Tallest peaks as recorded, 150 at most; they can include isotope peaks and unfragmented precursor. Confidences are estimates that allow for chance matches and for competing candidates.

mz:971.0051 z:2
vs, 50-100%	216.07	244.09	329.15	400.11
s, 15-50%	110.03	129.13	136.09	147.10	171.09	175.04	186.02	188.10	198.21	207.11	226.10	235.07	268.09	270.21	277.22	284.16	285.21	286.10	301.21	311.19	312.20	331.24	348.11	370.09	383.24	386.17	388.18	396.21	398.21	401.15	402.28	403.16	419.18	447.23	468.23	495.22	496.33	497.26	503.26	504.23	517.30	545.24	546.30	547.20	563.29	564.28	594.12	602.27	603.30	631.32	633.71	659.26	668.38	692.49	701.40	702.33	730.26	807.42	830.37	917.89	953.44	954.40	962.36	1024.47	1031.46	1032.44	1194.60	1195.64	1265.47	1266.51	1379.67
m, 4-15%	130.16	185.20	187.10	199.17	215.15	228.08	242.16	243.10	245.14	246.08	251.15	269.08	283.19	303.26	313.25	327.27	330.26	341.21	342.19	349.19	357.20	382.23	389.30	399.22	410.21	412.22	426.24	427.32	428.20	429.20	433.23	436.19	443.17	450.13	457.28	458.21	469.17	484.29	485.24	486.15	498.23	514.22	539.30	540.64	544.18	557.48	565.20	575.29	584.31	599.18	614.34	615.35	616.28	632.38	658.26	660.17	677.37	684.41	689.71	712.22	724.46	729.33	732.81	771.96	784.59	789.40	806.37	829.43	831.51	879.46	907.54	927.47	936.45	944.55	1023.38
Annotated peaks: 147.10 y(1); 244.09 y(2); 331.24 y(3); 388.18 y(4); 503.26 y(5); 602.27 y(6); 701.40 y(7); 829.43 y(8); 944.55 y(9); 1031.46 y(10); 1194.60 y(11); 216.07 b(2); 329.15 b(3); 400.11 b(4); 563.29 b(5); 129.13 y(1)-18; 226.10 y(2)-18; 485.24 y(5)-18; 584.31 y(6)-18; 927.47 y(9)-17; 311.19 b(3)-18; 382.23 b(4)-18; 383.24 b(4)-17; 545.24 b(5)-18; 658.26 b(6)-18; 659.26 b(6)-17; 729.33 b(7)-18; 730.26 b(7)-17; 188.10 a(2); 301.21 a(3); 136.09 immonium Y; 389.30 y(4)+i; 401.15 b(4)+i
Proposed sequence: NTLAYLAYSDKVVDGSPK - 0.99
Modified residues: none; Molecular formula: C87H137N21O29; Calculated monoisotopic mass: 1939.9891 Da; Bonds covered: 15 of 17; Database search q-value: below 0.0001

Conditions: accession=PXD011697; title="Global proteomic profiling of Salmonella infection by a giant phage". The biological material was derived from Salmonella phage SPN3US. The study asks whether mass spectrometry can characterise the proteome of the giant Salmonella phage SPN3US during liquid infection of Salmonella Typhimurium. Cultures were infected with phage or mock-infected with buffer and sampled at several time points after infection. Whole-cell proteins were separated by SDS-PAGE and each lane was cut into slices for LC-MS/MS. Recorded for this sample: material: cells; medium: M9CA medium with glucose. Protein cleavage by trypsin. Spectra from Orbitrap Fusion Lumos. Fragments were measured at unit resolution, so match them within 0.5 m/z.